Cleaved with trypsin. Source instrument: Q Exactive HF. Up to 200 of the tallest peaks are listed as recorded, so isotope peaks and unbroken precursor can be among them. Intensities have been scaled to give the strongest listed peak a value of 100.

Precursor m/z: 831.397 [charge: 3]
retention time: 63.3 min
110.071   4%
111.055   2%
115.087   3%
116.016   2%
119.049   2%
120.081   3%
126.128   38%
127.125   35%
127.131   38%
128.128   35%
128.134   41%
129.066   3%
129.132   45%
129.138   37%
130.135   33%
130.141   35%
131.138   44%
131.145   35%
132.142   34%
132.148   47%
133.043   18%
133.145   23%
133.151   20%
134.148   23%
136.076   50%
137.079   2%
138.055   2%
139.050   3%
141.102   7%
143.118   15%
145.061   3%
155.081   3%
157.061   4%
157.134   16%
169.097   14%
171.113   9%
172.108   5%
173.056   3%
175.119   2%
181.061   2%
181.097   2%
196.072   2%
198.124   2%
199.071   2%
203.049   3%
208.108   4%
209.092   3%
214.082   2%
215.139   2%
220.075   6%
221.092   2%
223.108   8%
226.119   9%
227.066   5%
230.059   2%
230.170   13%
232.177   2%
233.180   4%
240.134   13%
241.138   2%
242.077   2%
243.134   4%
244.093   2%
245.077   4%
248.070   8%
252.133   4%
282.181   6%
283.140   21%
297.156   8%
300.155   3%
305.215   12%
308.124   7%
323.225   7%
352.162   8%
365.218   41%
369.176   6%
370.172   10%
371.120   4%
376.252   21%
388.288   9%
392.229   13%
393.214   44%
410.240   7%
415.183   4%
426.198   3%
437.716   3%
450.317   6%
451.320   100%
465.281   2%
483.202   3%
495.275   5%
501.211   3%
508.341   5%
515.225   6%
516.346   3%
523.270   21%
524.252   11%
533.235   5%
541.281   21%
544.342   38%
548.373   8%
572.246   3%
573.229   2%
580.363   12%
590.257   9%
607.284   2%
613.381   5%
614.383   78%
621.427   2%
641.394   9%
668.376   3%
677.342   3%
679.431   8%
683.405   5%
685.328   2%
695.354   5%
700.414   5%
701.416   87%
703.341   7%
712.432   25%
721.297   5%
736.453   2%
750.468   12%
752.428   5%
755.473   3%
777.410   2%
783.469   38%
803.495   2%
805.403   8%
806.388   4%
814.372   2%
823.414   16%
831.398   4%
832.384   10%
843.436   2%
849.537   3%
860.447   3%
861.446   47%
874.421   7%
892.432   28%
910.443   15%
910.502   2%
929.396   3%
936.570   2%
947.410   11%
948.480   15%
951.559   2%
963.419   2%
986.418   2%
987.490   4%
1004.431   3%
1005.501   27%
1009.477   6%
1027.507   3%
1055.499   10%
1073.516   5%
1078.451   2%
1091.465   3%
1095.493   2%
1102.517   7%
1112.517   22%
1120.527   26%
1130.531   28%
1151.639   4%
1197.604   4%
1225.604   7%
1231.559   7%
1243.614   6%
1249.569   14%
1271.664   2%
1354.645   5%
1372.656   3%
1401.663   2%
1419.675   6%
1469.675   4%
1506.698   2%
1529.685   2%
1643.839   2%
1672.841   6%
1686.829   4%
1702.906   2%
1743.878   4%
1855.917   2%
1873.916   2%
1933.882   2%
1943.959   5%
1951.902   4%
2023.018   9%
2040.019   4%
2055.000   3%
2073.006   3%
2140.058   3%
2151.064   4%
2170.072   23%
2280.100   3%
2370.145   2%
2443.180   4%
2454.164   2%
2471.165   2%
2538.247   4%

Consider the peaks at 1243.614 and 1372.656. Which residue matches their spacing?
Spacing 129.042 -> glutamate (E), residue mass 129.043.

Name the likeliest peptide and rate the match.
QPAIMPGQSYGLEDGSC[Carbamidomethyl]SYK[TMTpro]
Confidence in the match: 99%
Next best: none close

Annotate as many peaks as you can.
ion	m/z
y(1)	451.320
y(2)	614.383
y(3)	701.416
y(4)	861.446
y(5)	948.480
y(6)	1005.501
y(7)	1120.527
y(8)	1249.569
y(10)	1419.675
y(15)	1951.902
b(2)	226.119
b(3)	297.156
b(4)	410.240
b(5)	541.281
b(7)	695.354
b(8)	823.414
b(9)	910.443
b(10)	1073.516
b(11)	1130.531
b(12)	1243.614
b(13)	1372.656
y(3)-H2O	683.405
y(4)-H2O	843.436
y(6)-H2O	987.490
y(7)-H2O	1102.517
y(8)-H2O	1231.559
y(10)-H2O	1401.663
y(15)-H2O	1933.882
b(2)-H2O	208.108
b(2)-NH3	209.092
b(4)-H2O	392.229
b(4)-NH3	393.214
b(5)-H2O	523.270
b(5)-NH3	524.252
b(7)-H2O	677.342
b(8)-H2O	805.403
b(8)-NH3	806.388
b(9)-H2O	892.432
b(10)-H2O	1055.499
b(11)-H2O	1112.517
b(12)-H2O	1225.604
b(13)-H2O	1354.645
b(14)-H2O	1469.675
a(2)	198.124
p(3+)	831.398
int PA-CO	141.102
int GL-CO	143.118
int GS	145.061
int PG	155.081
int PA	169.097
int GL	171.113
int DG	173.056
int LE-CO	215.139
int SC[Carbamidomethyl]-CO	220.075
int YG	221.092
int ED-H2O	227.066
int SC[Carbamidomethyl]-H2O	230.059
int LE	243.134
int ED	245.077
int SC[Carbamidomethyl]	248.070
int PAI	282.181
int PGQ	283.140
int GLE	300.155
int SYG	308.124
int PGQS	370.172
int GLED	415.183
int PGQSY	533.235
int PGQSYG	590.257
imm(C(cam))	133.043
imm(Y)	136.076
intact tag	305.215
reporter	126.128
reporter	127.125
reporter	127.131
reporter	128.128
reporter	128.134
reporter	129.132
reporter	129.138
reporter	130.135
reporter	130.141
reporter	131.138
reporter	131.145
reporter	132.142
reporter	132.148
reporter	133.145
reporter	133.151
reporter	134.148
imm(Y) isotope	137.079

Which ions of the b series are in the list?
b2, b3, b4, b5, b7, b8, b9, b10, b11, b12 and b13.